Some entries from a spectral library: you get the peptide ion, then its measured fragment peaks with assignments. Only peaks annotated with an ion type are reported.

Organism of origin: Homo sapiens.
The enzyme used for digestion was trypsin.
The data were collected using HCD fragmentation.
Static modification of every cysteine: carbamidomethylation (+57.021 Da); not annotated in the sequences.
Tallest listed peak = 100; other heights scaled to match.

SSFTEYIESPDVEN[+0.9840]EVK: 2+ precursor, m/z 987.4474
120.081 : 48 (imm F)
129.102 : 20 (y1-H2O)
136.076 : 29 (imm Y)
147.113 : 12 (y1)
185.092 : 13 (int(SP))
213.087 : 44 (int(PD))
231.097 : 14 (int(TE))
231.113 : 12 (int(FT-H2O))
246.181 : 17 (y2)
249.124 : 19 (int(FT))
293.113 : 9 (int(EY))
304.129 : 27 (b3-H2O)
322.140 : 13 (b3)
357.213 : 14 (y3-H2O)
360.155 : 13 (int(FTE-H2O))
375.223 : 21 (y3)
376.151 : 25 (int(TEY-H2O))
378.166 : 11 (int(FTE))
394.160 : 20 (int(TEY))
405.177 : 26 (b4-H2O)
423.187 : 14 (b4)
441.197 : 9 (int(PDVE))
465.197 : 26 (int(SFTE))
490.252 : 49 (y4)
534.220 : 38 (b5-H2O)
541.231 : 5 (int(FTEY))
552.232 : 18 (b5)
556.224 : 11 (int(PDVEN[+0.9840]))
601.283 : 9 (y5-H2O)
619.294 : 26 (y5)
697.286 : 29 (b6-H2O)
715.294 : 21 (b6)
718.364 : 29 (y6)
810.367 : 12 (b7-H2O)
828.371 : 9 (b7)
833.385 : 10 (y7)
912.427 : 5 (y8-H2O)
930.442 : 91 (y8)
999.458 : 5 (y9-H2O)
1017.476 : 92 (y9)
1128.498 : 30 (y10-H2O)
1146.516 : 100 (y10)
1259.604 : 63 (y11)
1422.666 : 45 (y12)
Confidence in the match: 0.99

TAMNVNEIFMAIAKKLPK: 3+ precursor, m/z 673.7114
120.081 : 9 (imm F)
129.103 : 24 (y1-H2O)
145.098 : 100 (a2)
147.114 : 6 (y1)
173.093 : 73 (b2)
175.090 : 8 (int(AM-CO))
186.125 : 6 (int(NV-CO))
203.084 : 5 (int(AM))
214.119 : 7 (int(NV))
216.099 : 4 (int(NE-CO))
226.155 : 16 (y2-H2O)
244.093 : 17 (int(NE))
244.166 : 73 (y2)
246.091 : 40 (int(MN))
286.121 : 4 (b3-H2O)
304.134 : 7 (b3)
317.129 : 3 (int(AMN))
328.164 : 3 (int(NVN))
345.162 : 4 (int(MNV))
357.180 : 7 (int(NEI))
357.249 : 15 (y3)
401.148 : 6 (b4-NH3)
418.177 : 7 (b4)
441.319 : 5 (int(IAKK))
457.206 : 6 (int(NVNE))
485.351 : 4 (y4)
573.856 : 14 (y10++)
630.403 : 6 (y11++)
684.479 : 19 (y6)
694.931 : 6 (y12++)
751.943 : 52 (y13++)
797.562 : 15 (y7)
801.484 : 30 (y14++)
849.489 : 6 (y15-H2O++)
858.492 : 30 (y15++)
858.995 : 39 (y15++ 13C)
868.598 : 21 (y8)
924.024 : 40 (y16++)
924.521 : 55 (y16++ 13C)
999.639 : 20 (y9)
1146.707 : 36 (y10)
Confidence in the match: 0.99

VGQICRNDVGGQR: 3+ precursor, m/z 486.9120
101.071 : 4 (imm Q)
129.102 : 13 (a2)
157.097 : 8 (b2)
175.118 : 4 (y1)
186.086 : 4 (int(GQ))
285.154 : 9 (b3)
417.218 : 22 (y4)
451.230 : 4 (y8++)
516.286 : 11 (y5)
531.245 : 22 (y9++)
587.787 : 31 (y10++)
643.307 : 5 (y11-NH3++)
651.816 : 20 (y11++)
671.816 : 13 (y12-NH3++)
680.326 : 100 (y12++)
943.443 : 5 (b8)
Confidence in the match: 0.99

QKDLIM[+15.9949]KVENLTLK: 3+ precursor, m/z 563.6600
120.081 : 21 (b2-H2O++)
129.102 : 92 (y1-H2O)
130.087 : 23 (y1-NH3)
147.113 : 33 (y1)
197.129 : 23 (int(LT-H2O))
201.124 : 10 (int(DL-CO))
215.139 : 14 (int(LT))
229.118 : 10 (int(DL))
239.150 : 18 (b2-H2O)
240.134 : 29 (b2-NH3)
260.197 : 14 (y2)
276.136 : 12 (int(M[+15.9949]K))
355.161 : 24 (b3-NH3)
361.244 : 15 (y3)
468.247 : 19 (b4-NH3)
472.794 : 9 (y8++)
477.774 : 8 (b8-H2O++)
514.312 : 13 (y9-CH4SO++)
546.311 : 20 (y9++)
557.656 : 59 (precursor-H2O+++)
557.987 : 100 (precursor-NH3+++)
570.852 : 8 (y10-CH4SO++)
580.351 : 11 (b5-H2O)
581.330 : 13 (b5-NH3)
588.374 : 17 (y5)
602.854 : 12 (y10++)
684.908 : 17 (y12-CH4SO++)
699.401 : 10 (y6-H2O)
716.909 : 22 (y12++)
717.413 : 71 (y6)
727.387 : 8 (b6-H2O)
816.484 : 47 (y7)
944.579 : 24 (y8)
1027.611 : 8 (y9-CH4SO)
Confidence in the match: 0.99

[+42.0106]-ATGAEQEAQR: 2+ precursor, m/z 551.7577
102.054 : 2 (imm E)
129.065 : 2 (int(GA))
159.075 : 4 (int(TG))
173.093 : 2 (int(AE-CO))
175.118 : 8 (y1)
187.107 : 26 (a2)
197.091 : 12 (b2-H2O)
201.085 : 2 (int(AE))
212.102 : 1 (int(TGA-H2O))
215.102 : 14 (b2)
230.112 : 4 (int(TGA))
240.099 : 2 (int(EQ-H2O))
254.113 : 14 (b3-H2O)
258.107 : 3 (int(EQ))
272.123 : 10 (b3)
303.177 : 5 (y2)
325.150 : 2 (b4-H2O)
343.161 : 7 (b4)
359.153 : 1 (int(TGAE))
374.214 : 12 (y3)
380.680 : 2 (y6++)
472.202 : 3 (b5)
486.229 : 3 (y4-NH3)
495.232 : 6 (y9++)
503.255 : 18 (y4)
613.300 : 2 (y5-H2O)
614.288 : 5 (y5-NH3)
631.313 : 31 (y5)
711.287 : 1 (b7-H2O)
742.349 : 5 (y6-H2O)
743.324 : 2 (y6-NH3)
760.355 : 38 (y6)
831.391 : 18 (y7)
870.408 : 6 (y8-H2O)
871.387 : 5 (y8-NH3)
888.414 : 100 (y8)
971.447 : 3 (y9-H2O)
989.459 : 17 (y9)
Confidence in the match: 0.99

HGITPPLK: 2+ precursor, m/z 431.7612
110.072 : 100 (imm H)
129.103 : 39 (y1-H2O)
130.087 : 43 (y1-NH3)
147.113 : 47 (y1)
167.093 : 4 (a2)
195.088 : 41 (b2)
244.634 : 28 (b5-H2O++)
253.640 : 35 (b5++)
260.198 : 10 (y2)
290.161 : 24 (b3-H2O)
302.165 : 8 (b6++)
308.172 : 20 (b3)
326.208 : 16 (y6-NH3++)
357.250 : 20 (y3)
391.208 : 61 (b4-H2O)
409.219 : 72 (b4)
436.292 : 5 (y4-H2O)
454.304 : 83 (y4)
488.263 : 9 (b5-H2O)
506.272 : 16 (b5)
555.354 : 7 (y5)
668.431 : 7 (y6)
698.401 : 8 (b7-H2O)
716.409 : 24 (b7)
725.455 : 65 (y7)
Confidence in the match: 0.99